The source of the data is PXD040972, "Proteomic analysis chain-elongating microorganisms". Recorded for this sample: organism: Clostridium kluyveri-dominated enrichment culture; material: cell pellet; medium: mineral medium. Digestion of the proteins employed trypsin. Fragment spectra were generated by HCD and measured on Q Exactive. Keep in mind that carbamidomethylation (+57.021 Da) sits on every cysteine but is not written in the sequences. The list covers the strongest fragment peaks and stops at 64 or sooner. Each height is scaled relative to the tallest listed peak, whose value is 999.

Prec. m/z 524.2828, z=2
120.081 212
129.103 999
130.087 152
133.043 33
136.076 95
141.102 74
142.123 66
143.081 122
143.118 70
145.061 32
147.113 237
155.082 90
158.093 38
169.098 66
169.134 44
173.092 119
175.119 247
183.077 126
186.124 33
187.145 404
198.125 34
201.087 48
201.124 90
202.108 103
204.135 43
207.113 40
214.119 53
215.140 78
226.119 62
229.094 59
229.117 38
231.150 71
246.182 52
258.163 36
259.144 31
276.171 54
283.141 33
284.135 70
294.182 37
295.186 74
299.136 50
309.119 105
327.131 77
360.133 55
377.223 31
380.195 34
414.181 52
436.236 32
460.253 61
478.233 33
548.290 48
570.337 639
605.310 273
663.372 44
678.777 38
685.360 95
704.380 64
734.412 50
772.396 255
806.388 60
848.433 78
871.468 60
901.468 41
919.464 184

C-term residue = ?
That is arginine (R).

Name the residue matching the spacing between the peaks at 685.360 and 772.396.
They sit 87.036 apart, and that matches serine (S) (residue mass 87.032).

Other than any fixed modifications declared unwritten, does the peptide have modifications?
Yes, report deamidation on N4.

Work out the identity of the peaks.
y1 +R (175.119) | y5 (570.337) | y6 +N(deam) (685.360) | y7 +S (772.396) | y8 +F (919.464) | b2 +KF (276.171) | b4 +SN(deam) (478.233) | y1-17 (158.093) | b2-18 (258.163) | b2-17 (259.144) | internal GPQ (283.141) | immonium F (120.081)

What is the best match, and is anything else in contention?
KFSN(deam)GPQIR, probability 0.99

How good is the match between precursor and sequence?
m/z calculated: 524.2827. Resulting error: +0.1 ppm.